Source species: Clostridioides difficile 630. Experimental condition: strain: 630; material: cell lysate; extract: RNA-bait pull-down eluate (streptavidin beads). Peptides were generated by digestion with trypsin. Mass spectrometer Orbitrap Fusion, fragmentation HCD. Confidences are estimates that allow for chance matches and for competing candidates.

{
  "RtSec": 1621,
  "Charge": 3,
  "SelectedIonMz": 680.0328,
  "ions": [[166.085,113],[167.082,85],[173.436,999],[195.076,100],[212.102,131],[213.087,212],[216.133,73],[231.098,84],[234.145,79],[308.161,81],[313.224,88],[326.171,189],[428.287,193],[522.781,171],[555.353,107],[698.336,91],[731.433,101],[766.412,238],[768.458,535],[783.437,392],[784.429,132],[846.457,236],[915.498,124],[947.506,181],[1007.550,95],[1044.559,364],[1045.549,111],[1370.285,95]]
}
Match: KAIEINNPNPTDGVDILSK
Chance of being right: 0.90
Elemental formula: C88H148N24O31 | Theoretical neutral mass: 2037.0742 Da | Precursor mass error: +1.1 ppm | Intensity explained: 38% | Backbone bonds with an ion: 8 of 18 | Measured neutral mass: 2037.077 Da | Order not fixed by the main ion series: K1-I3, E4-I5, P8-N9, G13-L17, S18-K19
Explained peaks: 234.145 = y2, 731.433 = y7, 846.457 = y8, 947.506 = y9, 1044.559 = y10, 522.781 = y10²⁺, 313.224 = b3, 555.353 = b5, 783.437 = b7, 216.133 = y2-H2O, 766.412 = b7-NH3